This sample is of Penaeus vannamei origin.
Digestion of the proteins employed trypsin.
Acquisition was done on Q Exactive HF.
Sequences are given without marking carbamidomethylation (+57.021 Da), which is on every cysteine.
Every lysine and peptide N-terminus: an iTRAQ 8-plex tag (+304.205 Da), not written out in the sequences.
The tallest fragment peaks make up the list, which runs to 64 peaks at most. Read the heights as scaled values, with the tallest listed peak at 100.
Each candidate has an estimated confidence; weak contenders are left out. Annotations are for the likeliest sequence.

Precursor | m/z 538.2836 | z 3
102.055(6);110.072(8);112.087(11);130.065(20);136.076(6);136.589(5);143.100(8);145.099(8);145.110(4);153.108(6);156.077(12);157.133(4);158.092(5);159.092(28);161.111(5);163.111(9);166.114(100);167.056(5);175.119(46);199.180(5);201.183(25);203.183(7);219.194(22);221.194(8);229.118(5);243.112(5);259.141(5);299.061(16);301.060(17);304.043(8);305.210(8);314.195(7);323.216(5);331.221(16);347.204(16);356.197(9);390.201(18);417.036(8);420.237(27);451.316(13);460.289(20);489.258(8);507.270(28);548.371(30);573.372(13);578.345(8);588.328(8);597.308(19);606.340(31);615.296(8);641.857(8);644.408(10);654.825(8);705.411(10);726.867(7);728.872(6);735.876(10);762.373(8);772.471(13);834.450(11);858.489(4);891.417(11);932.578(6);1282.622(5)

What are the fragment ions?
102.06 imm(E); 112.09 imm(R-NH3); 158.09 y1-NH3; 159.09 imm(W); 166.11 y2(2+); 175.12 y1; 229.12 internal VE; 314.20 y2-NH3; 331.22 y2; 390.20 y5(2+); 420.24 b1; 489.26 b2-H2O; 507.27 b2; 578.35 a3; 588.33 b3-H2O; 597.31 y9(2+); 606.34 b3; 615.30 y4-NH3; 705.41 b4; 762.37 y5-NH3; 834.45 b5; 891.42 y6-NH3; 1282.62 b8

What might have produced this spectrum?
DSVVEFWDRR (almost certain, 99%)

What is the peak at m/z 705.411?
The peak at m/z 705.411 is the ion b4, which here means the first 4 residues (DSVV), charge 1+.

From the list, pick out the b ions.
b1, b2, b3, b4, b5 and b8.